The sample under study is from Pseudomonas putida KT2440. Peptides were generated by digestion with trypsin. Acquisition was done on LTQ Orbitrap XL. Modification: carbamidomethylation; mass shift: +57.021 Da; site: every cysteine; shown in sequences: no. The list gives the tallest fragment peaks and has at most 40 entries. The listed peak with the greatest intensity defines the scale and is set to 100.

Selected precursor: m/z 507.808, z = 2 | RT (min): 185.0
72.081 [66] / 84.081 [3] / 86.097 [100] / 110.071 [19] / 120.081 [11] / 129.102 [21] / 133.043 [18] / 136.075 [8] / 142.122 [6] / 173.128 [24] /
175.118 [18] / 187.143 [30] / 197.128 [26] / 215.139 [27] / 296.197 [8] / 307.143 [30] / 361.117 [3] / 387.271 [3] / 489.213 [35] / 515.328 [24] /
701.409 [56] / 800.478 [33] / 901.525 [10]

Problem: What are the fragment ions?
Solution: 175.118 is y1 +R, 387.271 is y3 +LV, 515.328 is y4 +Q, 701.409 is y5 +W, 800.478 is y6 +V, 901.525 is y7 +T, 215.139 is b2 +LT, 197.128 is b2-H2O, 296.197 is b3-H2O, 187.143 is a2, 72.081 is V immonium, 86.097 is L/I immonium

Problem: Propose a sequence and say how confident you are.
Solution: LTVWQLVR
Posterior probability: 99%
Other candidates: -

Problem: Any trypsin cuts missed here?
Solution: Zero.